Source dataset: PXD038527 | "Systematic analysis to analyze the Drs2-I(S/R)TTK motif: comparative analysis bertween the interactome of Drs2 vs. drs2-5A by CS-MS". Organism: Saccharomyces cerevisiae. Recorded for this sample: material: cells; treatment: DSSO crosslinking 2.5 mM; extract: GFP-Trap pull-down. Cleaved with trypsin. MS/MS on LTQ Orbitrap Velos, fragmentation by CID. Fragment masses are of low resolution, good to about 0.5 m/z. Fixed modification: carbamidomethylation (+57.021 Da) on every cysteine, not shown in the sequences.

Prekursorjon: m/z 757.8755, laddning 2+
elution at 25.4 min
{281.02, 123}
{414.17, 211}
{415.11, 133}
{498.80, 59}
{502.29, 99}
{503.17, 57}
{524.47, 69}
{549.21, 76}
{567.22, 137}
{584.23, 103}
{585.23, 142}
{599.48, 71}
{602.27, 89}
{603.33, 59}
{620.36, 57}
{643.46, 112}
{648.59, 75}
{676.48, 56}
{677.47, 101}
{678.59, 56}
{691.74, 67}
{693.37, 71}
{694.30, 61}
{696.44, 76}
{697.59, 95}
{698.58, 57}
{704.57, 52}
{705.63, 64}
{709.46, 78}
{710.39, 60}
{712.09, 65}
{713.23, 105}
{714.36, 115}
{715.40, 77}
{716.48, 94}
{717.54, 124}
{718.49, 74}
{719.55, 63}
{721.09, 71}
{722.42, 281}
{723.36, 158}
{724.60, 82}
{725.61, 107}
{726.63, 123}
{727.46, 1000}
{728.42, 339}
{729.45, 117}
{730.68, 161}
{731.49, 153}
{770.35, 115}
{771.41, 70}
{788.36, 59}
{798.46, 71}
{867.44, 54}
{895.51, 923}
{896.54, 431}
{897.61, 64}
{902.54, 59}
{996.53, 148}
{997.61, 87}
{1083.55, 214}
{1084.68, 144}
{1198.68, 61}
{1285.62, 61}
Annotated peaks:
414.17: b4-H2O
498.80: y9++
502.29: y4
602.27: b6-H2O
620.36: b6
643.46: y12++
709.46: y6-H2O
727.46: y6
728.42: y6 M+1
770.35: b8-H2O
788.36: b8
798.46: y7
867.44: b9-H2O
895.51: y8
896.54: y8 M+1
996.53: y9
997.61: y9 M+1
1083.55: y10
1084.68: y10 M+1
1198.68: y11
1285.62: y12
Match: QTSN[+0.9840]STPAPQNQIK, probability 95%
Chemical formula: C62H103N19O25; Bond coverage: 8 of 13; From protein: Vesicle-associated membrane protein-associated protein SCS2 (SCS2, P40075); Organism: Saccharomyces cerevisiae; Measured neutral mass: 1513.736 Da; Stretches of unproven order: Q1-T2, P9-Q10, N11-K14